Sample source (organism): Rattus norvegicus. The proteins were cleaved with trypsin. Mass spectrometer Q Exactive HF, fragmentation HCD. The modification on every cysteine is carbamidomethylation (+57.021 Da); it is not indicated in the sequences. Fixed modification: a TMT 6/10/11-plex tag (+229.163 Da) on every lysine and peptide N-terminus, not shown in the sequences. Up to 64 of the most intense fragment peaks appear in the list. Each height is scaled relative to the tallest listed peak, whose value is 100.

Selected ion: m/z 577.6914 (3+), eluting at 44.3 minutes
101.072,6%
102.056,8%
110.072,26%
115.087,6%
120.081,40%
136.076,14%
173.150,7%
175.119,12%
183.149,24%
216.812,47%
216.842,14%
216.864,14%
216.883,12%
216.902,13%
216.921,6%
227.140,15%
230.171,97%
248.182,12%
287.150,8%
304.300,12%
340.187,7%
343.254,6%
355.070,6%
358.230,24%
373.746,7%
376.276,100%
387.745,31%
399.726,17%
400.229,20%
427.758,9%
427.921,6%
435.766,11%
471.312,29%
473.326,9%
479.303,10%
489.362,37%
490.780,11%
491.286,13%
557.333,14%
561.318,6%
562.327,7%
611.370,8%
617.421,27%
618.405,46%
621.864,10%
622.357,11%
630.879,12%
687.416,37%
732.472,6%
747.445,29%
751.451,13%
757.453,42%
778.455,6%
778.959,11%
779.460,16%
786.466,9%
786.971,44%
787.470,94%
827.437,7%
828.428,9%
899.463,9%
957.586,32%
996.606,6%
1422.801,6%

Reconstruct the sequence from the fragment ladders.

Neutral mass 1730.052 Da (precursor m/z 577.6914, 3+).

y series, read from the C-terminus, beginning at water plus a proton (19.018):
y1 376.276: +357.258 = K(+229.16)
y2 489.362: +113.086 = L/I
y3 618.405: +129.043 = E
y4 747.445: +129.040 = E
y6 957.586: +210.141 = a gap, perhaps L/I + P
Spacing between the final y ion and MH+: 773.47 = a stretch of undetermined residues

In the b series, reading runs from the N-terminus and begins at a proton (1.007):
b1 358.230: +357.223 = Q with the terminal +229.16
b2 471.312: +113.082 = L/I

b 471.312 plus y 957.586 differs from the neutral mass plus two protons by 303.17 = a gap, perhaps F + R

Sequence with mass gaps: QL[303.17 Da][210.141 Da]EELK. Mass does not tell L from I, so L stands for either.

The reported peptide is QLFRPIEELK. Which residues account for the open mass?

Gap 303.17 -> FR (303.170)
Gap 210.141 -> PI (210.137)
Calculated mass 1730.050 Da; observed 1730.052 Da.

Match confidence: very high
Assigned peaks:
m/z 101.07: imm(Q)
m/z 102.06: imm(E)
m/z 120.08: imm(F)
m/z 230.17: cleaved tag
m/z 340.19: int. PIE
m/z 358.23: b(1)
m/z 376.28: y(1)
m/z 387.75: b(4)++
m/z 427.76: b(5)-NH3++
m/z 471.31: b(2)
m/z 479.30: y(6)++
m/z 489.36: y(2)
m/z 557.33: b(7)++
m/z 618.41: y(3)
m/z 621.86: b(8)++
m/z 622.36: y(8)-NH3++
m/z 630.88: y(8)++
m/z 687.42: y(9)++
m/z 747.45: y(4)
m/z 757.45: b(4)-NH3
m/z 957.59: y(6)